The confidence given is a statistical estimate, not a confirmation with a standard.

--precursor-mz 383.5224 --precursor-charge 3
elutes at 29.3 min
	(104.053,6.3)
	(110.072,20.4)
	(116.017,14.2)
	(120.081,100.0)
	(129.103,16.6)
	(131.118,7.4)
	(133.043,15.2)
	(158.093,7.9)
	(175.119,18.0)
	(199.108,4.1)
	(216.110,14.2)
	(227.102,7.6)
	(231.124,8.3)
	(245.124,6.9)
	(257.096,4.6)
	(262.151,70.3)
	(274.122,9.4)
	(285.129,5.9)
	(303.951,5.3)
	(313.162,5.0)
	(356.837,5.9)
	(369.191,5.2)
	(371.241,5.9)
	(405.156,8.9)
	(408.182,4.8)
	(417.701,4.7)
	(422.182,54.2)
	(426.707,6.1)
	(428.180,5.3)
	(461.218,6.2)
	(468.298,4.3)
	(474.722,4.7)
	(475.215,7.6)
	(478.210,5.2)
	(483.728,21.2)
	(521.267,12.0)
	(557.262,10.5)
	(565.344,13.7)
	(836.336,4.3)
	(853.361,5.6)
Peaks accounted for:
ion	m/z
y1	175.119
y3	371.241
y4	468.298
y5	565.344
y1-17	158.093
imm M	104.053
imm H	110.072
Peptide: MAEHDPPPVR [fairly high, 90%]
Molecular formula: C49H77N15O15S
Calculated monoisotopic mass: 1147.5444 Da
Neutral mass: 1147.545 Da

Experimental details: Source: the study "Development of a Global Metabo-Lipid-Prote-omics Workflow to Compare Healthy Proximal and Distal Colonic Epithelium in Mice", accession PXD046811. Organism: Mus musculus. Conditions of this sample: genotype: wild type; health: healthy. Cleaved with trypsin. How were the spectra acquired? On Q Exactive HF-X, using HCD.